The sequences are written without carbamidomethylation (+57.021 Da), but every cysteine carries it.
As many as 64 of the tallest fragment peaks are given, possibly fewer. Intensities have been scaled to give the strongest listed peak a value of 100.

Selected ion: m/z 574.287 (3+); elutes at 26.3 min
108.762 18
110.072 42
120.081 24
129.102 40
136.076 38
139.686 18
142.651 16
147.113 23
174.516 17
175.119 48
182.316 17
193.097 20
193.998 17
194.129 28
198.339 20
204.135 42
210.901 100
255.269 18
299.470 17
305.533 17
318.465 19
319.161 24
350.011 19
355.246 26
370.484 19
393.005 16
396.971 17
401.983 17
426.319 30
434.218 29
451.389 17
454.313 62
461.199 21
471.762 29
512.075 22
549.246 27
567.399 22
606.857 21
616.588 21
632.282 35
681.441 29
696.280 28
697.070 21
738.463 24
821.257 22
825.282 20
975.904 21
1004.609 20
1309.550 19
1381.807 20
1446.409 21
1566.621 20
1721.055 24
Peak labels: 175.119 [y1], 434.218 [y3], 549.246 [y4], 696.280 [y5], 355.246 [b3], 454.313 [b4], 567.399 [b5], 681.441 [b7], 738.463 [b8], 632.282 [y5-CH4SO], 120.081 [b2-NH3 2+], 426.319 [a4]
Top candidate: RVVVLGGGDTAM[Oxidation]DCVR [firm, 99%]
PTMs: oxidation on M12
Formula: C69H121N23O24S2
Share of listed intensity explained: 28%
Bonds covered: 9 of 15
Protein: Glutamate synthase [NADPH] small chain (gltD, P09832)
Position in protein: 289-304
Observed mass: 1719.839 Da

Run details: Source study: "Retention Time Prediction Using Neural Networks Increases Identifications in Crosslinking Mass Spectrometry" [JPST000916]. Species: Escherichia coli. E. coli K-12 lysate SEC-fractionated, crosslinked with DSS, pooled, reduced/alkylated, LysC/trypsin digested, SCX and hSAX fractionated; nano-RP C18 50 cm LC, Q Exactive HF (or Fusion Lumos), top10 stepped-HCD, precursors z=3-6. Conditions of this sample: strain: K-12 BW25113; material: cell lysate (soluble high molecular weight proteome); treatment: crosslinked with disuccinimidyl suberate; extract: SEC fractions pooled, SCX and hSAX fractionation; fraction: SCX 18, hSAX 10. Peptides were produced with trypsin as the protease.